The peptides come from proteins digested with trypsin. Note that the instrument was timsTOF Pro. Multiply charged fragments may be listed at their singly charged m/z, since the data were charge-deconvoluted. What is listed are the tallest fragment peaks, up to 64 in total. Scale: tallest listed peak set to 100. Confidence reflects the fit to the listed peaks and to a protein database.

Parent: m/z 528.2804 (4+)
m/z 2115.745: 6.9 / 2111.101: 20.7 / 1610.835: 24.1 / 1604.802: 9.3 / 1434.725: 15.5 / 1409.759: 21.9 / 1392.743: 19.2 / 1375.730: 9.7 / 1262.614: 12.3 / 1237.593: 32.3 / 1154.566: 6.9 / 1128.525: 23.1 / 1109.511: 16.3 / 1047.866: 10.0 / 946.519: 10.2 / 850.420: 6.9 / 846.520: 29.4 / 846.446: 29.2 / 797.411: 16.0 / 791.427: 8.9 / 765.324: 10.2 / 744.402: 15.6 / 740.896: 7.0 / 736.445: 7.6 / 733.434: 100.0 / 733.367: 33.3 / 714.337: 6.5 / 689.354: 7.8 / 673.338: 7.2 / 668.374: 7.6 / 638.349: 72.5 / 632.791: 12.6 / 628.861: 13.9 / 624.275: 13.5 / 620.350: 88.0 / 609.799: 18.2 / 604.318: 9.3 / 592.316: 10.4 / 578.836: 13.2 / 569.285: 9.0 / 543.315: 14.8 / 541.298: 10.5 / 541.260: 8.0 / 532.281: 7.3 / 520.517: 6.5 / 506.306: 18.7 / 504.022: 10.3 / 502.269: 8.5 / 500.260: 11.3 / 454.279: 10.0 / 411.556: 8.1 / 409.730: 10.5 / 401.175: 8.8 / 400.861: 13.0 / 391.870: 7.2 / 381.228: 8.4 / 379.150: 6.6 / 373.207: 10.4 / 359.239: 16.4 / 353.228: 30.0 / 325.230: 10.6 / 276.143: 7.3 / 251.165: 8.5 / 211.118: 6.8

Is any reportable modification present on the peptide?
The answer is yes: oxidation on M4 and oxidation on H7.

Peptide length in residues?
Number of residues: 18.

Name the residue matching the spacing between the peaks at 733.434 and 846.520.
Spacing 113.086 -> leucine or isoleucine (L/I), residue mass 113.084.

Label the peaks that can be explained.
359.239 y3; 506.306 y4; 620.350 y5; 733.434 y6; 846.520 y7; 628.861 y11 2+; 1409.759 y12; 1610.835 y14; 353.228 b3; 500.260 b4; 632.791 b11 2+; 1604.802 b14; 1392.743 y12-NH3; 797.411 y14-NH3 2+; 569.285 b5-H2O; 1109.511 b10-H2O; 624.275 b11-NH3 2+; 325.230 a3

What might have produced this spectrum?
RPVM(+15.99)SNH(+15.99)TATHILNFALR (probable)

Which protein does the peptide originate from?
Alanine--tRNA ligase, cytoplasmic (Aars1, Q8BGQ7), residues 599 to 616.